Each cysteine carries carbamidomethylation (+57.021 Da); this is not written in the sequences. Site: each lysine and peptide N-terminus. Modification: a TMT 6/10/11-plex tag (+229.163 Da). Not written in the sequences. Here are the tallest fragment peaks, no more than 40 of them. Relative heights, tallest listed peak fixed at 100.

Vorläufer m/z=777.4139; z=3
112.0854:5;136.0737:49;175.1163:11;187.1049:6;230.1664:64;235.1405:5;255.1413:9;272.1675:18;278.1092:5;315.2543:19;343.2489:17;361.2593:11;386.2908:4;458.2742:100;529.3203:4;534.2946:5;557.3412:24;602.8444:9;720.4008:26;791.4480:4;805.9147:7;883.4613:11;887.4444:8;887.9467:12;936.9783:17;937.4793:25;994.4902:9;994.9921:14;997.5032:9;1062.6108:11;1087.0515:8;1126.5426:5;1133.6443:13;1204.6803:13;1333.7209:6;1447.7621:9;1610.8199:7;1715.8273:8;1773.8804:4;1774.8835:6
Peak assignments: imm(R-NH3) at 112.0854, imm(Y) at 136.0737, y1 at 175.1163, whole tag at 230.1664, y2-NH3 at 255.1413, y2 at 272.1675, YN internal at 278.1092, a1 at 315.2543, b1 at 343.2489, b2 at 458.2742, GNK internal at 529.3203, y4 at 534.2946, b3 at 557.3412, y9++ at 602.8444, b4 at 720.4008, y12++ at 805.9147, b5 at 883.4613, y13++ at 887.4444, y13++ isotope at 887.9467, y14++ at 936.9783, y14++ isotope at 937.4793, y15++ at 994.4902, y15++ isotope at 994.9921, b6 at 997.5032, y7 at 1062.6108, b7 at 1126.5426, y8 at 1133.6443, y9 at 1204.6803, y10 at 1333.7209, y11 at 1447.7621, y12 at 1610.8199, y13 at 1773.8804, y13 isotope at 1774.8835
Best match: IN(+0.98)VYYNEAAGNKYVPR 99%
Matched intensity: 92% | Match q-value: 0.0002 | Protein: Tubulin beta-2A chain (Tubb2a, Q7TMM9) | Residues: 47-62 | Taxon: Mus musculus | Observed mass: 2329.220 Da | Residues whose order the peaks leave open: G10-K12, Y13-V14

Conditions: Material from Mus musculus was analysed. Conditions of this sample: run type: fraction series; material: striatum; mixed conditions: vehicle + L-dopa and sitagliptin + L-dopa; fraction: fraction 05. The protease used was trypsin. Precursors were fragmented using HCD; instrument: Orbitrap Exploris 240.